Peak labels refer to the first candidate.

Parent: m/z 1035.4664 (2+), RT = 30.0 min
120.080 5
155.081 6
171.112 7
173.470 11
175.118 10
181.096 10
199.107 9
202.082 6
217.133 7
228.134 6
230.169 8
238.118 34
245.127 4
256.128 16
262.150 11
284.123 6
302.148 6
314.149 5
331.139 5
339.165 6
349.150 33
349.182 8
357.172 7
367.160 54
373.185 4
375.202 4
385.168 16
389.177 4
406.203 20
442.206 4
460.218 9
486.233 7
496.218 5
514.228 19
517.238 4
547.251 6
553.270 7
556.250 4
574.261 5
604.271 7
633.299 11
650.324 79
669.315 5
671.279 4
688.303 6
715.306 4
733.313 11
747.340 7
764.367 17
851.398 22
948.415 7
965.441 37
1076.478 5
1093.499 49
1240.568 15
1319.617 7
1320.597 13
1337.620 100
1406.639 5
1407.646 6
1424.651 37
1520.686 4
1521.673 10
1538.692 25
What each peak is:
- y13, 1337.62
- y6, 650.32
- b4-H2O, 367.16
- y11, 1093.50
- y9, 965.44
- y14, 1424.65
- int FNS, 349.15
- y15, 1538.69
- y8, 851.40
- y4, 406.20
- b5-H2O, 514.23
- y7, 764.37
- b4, 385.17
- a3, 256.13
- y12, 1240.57
- y13-NH3, 1320.60
- y6-NH3, 633.30
- y2, 262.15
- b7, 733.31
- int PT-H2O, 181.10
- y1, 175.12
- y15-NH3, 1521.67
- int PT, 199.11
- int PTFN, 460.22
- y3, 349.18
- y13-H2O, 1319.62
- int PT-CO, 171.11
- y5, 553.27
- y9-NH3, 948.42
- y7-NH3, 747.34
- b3, 284.12
- int PFG, 302.15
- y14-H2O M+1, 1407.65
- int NS, 202.08
- int GP, 155.08
- y11++, 547.25
- y13++, 669.32
- y11-NH3, 1076.48
- immonium F, 120.08
- y14-H2O, 1406.64
- int PFGANS, 574.26
- int FNS-H2O, 331.14
- y2-NH3, 245.13
- int PFGA, 373.19
- y15-H2O, 1520.69
- b7-H2O, 715.31
- y4-NH3, 389.18
Interpretation: [+42.0106]-SGPTFNSPFGANSNPFGSSR
How sure: 99%
Calculated monoisotopic mass: 2068.9239 Da
Precursor error: -2.7 ppm
Intensity explained: 86%
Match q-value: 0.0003
Protein: cAMP-dependent protein kinase regulatory subunit (CTHT_0052350, G0SDM9)
Residues: 2-21
Species: Chaetomium thermophilum
Neutral mass: 2068.918 Da

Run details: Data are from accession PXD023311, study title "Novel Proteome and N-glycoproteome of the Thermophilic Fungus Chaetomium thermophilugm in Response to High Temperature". organism=Thermochaetoides thermophila. Sample conditions: strain: CGMCC 3.17990; material: mycelium; medium: CCM medium; time: 3 days growth; temperature: 30, 50 and 55 °C mixed in one TMT set; fraction: 17. Digest: trypsin. How were the spectra acquired? On Q Exactive Plus, using HCD.